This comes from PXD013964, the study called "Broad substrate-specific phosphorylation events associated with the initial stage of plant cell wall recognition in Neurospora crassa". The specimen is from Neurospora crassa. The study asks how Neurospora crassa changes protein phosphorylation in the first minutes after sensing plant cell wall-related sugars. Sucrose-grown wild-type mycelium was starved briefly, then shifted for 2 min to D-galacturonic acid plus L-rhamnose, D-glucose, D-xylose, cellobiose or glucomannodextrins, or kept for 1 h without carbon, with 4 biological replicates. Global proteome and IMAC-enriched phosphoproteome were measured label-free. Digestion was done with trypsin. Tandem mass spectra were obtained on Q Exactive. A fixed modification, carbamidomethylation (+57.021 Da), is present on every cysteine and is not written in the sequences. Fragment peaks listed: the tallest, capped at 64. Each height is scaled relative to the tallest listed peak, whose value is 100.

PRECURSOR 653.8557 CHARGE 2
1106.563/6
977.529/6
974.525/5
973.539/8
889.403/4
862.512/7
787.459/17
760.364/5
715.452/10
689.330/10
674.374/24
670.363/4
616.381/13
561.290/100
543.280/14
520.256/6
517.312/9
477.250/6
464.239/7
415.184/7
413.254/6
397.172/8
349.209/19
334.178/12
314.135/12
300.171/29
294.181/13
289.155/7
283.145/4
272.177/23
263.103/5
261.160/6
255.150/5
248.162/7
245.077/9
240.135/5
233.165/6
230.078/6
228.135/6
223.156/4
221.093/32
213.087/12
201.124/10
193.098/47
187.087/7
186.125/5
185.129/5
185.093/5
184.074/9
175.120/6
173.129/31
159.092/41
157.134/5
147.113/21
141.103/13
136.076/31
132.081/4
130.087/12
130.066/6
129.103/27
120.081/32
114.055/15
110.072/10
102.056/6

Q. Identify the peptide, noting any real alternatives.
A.
#1 GYLWLIPDTTK	very high

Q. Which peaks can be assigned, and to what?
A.
* 129.103 = y1-18
* 130.087 = y1-17
* 136.076 = imm(Y)
* 147.113 = y1
* 159.092 = imm(W)
* 185.093 = internal PD-28
* 193.098 = a2
* 213.087 = internal PD
* 221.093 = b2
* 248.162 = y2
* 272.177 = internal LW-28
* 300.171 = internal LW
* 314.135 = internal PDT
* 334.178 = b3
* 349.209 = y3
* 413.254 = internal LWL
* 415.184 = internal PDTT
* 464.239 = y4
* 520.256 = b4
* 543.280 = y5-18
* 561.290 = y5
* 674.374 = y6
* 787.459 = y7
* 973.539 = y8

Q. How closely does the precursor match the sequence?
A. m/z calculated: 653.8557. Resulting error: 0.0 ppm.

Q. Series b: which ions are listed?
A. b2, b3 and b4.

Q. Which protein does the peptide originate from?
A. CENP-V/GFA domain-containing protein (NCU04342, Q7RX34), residues 50 to 60.